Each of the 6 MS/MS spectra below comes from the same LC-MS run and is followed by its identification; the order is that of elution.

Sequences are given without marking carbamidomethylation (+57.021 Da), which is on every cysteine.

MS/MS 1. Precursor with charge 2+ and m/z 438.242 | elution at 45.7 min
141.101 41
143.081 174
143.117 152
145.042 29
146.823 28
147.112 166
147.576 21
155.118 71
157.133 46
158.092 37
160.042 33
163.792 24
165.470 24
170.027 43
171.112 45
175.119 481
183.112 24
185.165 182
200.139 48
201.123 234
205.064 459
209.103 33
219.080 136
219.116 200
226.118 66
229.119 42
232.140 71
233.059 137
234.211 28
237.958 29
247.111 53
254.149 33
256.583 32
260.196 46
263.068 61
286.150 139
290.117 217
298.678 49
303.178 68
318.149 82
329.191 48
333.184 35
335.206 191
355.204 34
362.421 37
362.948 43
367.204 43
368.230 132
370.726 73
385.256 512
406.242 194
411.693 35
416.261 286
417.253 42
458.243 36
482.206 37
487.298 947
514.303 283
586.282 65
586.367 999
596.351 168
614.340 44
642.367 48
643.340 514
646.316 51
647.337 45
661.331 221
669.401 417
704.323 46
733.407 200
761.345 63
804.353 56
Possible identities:
1. AAM(ox)VALQR (confident)
PTMs: oxidation on M3 | Measured neutral mass: 874.469 Da
Explained peaks:
143.081  b2
158.092  y1-NH3
175.119  y1
226.118  b3-CH4SO
286.150  y2-NH3
290.117  b3
303.178  y2
318.149  int(AM(ox)V)
335.206  y6-CH4SO++
367.204  y6++
406.242  prec-CH4SO++
416.261  y3
487.298  y4
586.367  y5
669.401  y6-CH4SO
733.407  y6

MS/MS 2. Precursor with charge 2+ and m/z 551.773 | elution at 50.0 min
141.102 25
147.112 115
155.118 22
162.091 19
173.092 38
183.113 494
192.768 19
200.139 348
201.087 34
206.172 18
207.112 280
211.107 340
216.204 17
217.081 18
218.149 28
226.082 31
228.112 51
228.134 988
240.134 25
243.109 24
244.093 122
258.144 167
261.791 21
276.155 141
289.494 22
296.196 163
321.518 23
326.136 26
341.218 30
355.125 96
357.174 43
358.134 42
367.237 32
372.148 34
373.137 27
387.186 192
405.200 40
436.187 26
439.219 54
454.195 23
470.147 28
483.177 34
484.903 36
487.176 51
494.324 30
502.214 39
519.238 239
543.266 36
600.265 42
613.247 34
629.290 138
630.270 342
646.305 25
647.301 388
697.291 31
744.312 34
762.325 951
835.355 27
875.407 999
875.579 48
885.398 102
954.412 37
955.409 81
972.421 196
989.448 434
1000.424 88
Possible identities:
1. LNLDQNEEK (confident)
PTMs: none | Measured neutral mass: 1101.531 Da
Explained peaks:
147.112  y1
200.139  a2
211.107  b2-NH3
228.134  b2
243.109  int(QN)
244.093  int(DQ)
258.144  y2-H2O
276.155  y2
341.218  b3
355.125  int(NEE-H2O)
357.174  int(LDQ)
358.134  int(DQN)
372.148  int(QNE)
373.137  int(NEE)
387.186  y3-H2O
405.200  y3
439.219  b4-NH3
487.176  int(DQNE)
502.214  y4-NH3
519.238  y4
543.266  prec-NH3++
629.290  y5-H2O
630.270  y5-NH3
647.301  y5
744.312  y6-H2O
762.325  y6
875.407  y7
972.421  y8-NH3
989.448  y8

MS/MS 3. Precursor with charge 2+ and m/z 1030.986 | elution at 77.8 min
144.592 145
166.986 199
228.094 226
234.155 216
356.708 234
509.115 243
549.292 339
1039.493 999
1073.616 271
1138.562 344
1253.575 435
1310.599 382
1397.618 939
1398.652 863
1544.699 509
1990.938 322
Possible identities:
1. LGTGSTFSGDVSGTSGTTSVDK (probable)
PTMs: none | Measured neutral mass: 2059.957 Da
Explained peaks:
549.292  y5
1039.493  y11
1138.562  y12
1253.575  y13
1310.599  y14
1397.618  y15
1544.699  y16

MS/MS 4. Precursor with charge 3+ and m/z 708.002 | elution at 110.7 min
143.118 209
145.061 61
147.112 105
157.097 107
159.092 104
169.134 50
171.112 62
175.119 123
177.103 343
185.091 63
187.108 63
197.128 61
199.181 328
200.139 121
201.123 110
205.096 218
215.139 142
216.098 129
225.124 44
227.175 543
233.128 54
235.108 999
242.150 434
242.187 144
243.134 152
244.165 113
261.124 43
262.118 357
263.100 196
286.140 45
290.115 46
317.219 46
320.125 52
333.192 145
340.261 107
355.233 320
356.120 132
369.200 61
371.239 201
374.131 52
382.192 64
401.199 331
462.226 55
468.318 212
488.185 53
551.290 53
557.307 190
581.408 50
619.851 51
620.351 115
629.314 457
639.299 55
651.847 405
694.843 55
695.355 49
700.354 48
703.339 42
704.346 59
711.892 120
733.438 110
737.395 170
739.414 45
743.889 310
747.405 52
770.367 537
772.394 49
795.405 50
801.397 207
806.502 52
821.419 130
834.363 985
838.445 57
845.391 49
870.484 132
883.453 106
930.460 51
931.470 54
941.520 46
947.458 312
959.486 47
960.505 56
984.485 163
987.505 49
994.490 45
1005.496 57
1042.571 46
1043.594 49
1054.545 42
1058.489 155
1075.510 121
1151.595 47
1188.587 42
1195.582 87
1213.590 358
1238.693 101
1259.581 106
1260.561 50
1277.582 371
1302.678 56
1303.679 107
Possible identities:
1. DFGGSGDPSPYTAHGVLM(ox)GIK (confident)
PTMs: oxidation on M18 | Measured neutral mass: 2120.984 Da
Explained peaks:
147.112  y1
235.108  a2
242.187  y2-H2O
263.100  b2
317.219  y3
320.125  b3
619.851  y12-CH4SO++
651.847  y12++
695.355  y13++
711.892  y14-CH4SO++
733.438  y7
743.889  y14++
801.397  y15++
870.484  y8
930.460  y19++
941.520  y9
1042.571  y10
1188.587  y11-NH3
1238.693  y12-CH4SO
1302.678  y12

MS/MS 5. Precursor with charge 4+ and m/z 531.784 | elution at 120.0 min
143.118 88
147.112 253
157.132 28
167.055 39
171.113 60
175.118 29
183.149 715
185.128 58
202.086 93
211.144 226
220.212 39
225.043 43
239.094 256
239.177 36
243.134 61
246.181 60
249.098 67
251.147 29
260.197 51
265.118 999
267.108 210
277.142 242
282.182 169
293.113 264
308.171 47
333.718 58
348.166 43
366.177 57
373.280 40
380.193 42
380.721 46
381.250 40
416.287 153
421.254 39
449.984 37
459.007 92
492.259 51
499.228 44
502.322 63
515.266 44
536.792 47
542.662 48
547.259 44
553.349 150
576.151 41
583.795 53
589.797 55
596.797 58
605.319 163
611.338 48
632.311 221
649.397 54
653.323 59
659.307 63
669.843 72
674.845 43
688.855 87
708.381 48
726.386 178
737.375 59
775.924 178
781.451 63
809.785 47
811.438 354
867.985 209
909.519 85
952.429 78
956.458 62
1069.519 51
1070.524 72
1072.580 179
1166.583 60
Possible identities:
1. YEPLAVLEHYQDLHGLVK (confident)
PTMs: none | Measured neutral mass: 2123.107 Da
Explained peaks:
143.118  int(AV-CO)
147.112  y1
157.132  int(LA-CO)
171.113  int(AV)
183.149  int(PL-CO)
185.128  int(LA)
211.144  int(PL)
243.134  int(LE)
246.181  y2
249.098  int(EH-H2O)
265.118  a2
267.108  int(EH)
282.182  int(PLA)
293.113  b2
308.171  int(LHG)
333.718  y6++
366.177  int(DLH)
380.193  int(LEH)
381.250  int(PLAV)
416.287  y4
421.254  int(LHGL)
536.792  y9++
553.349  y5
605.319  y10++
611.338  y16+++
649.397  y6-NH3
669.843  y11++
726.386  y12++
775.924  y13++
781.451  y7
811.438  y14++
867.985  y15++
909.519  y8
1072.580  y9

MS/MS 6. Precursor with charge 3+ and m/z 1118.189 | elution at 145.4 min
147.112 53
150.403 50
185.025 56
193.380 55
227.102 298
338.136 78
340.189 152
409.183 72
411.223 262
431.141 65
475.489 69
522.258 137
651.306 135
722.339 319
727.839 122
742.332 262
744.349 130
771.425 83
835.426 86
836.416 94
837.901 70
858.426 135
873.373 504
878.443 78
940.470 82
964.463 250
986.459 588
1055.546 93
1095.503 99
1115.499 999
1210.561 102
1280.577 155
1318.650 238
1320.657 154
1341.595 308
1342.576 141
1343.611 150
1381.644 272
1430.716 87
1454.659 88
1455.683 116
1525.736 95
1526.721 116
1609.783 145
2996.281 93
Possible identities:
1. HAAEFWMIEPEIAFADLTANMELAEDM(ox)IK (confident)
PTMs: oxidation on M27 | Measured neutral mass: 3351.545 Da
Explained peaks:
147.112  y1
227.102  int(EP)
340.189  int(IEP)
409.183  b4
411.223  int(PEIA)
522.258  y4
651.306  y5
722.339  y6
727.839  b12++
742.332  b6
771.425  y7-CH4SO
835.426  y7
873.373  b7
964.463  y8
986.459  b8
1095.503  y9
1115.499  b9
1280.577  y11
1341.595  b11
1381.644  y12
1430.716  y13-CH4SO
1454.659  b12
1525.736  b13

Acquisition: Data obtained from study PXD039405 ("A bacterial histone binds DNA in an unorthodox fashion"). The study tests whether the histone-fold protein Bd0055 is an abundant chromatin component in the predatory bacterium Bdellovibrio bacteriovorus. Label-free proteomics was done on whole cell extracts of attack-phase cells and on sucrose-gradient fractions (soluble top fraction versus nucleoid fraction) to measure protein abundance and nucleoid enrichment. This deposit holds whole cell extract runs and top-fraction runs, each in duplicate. Sample details: organism: Bdellovibrio bacteriovorus; material: cells; extract: whole cell extract; method: Q Exactive, HCD, 120 min gradient. Proteolytic enzyme: trypsin. The method of fragmentation was HCD.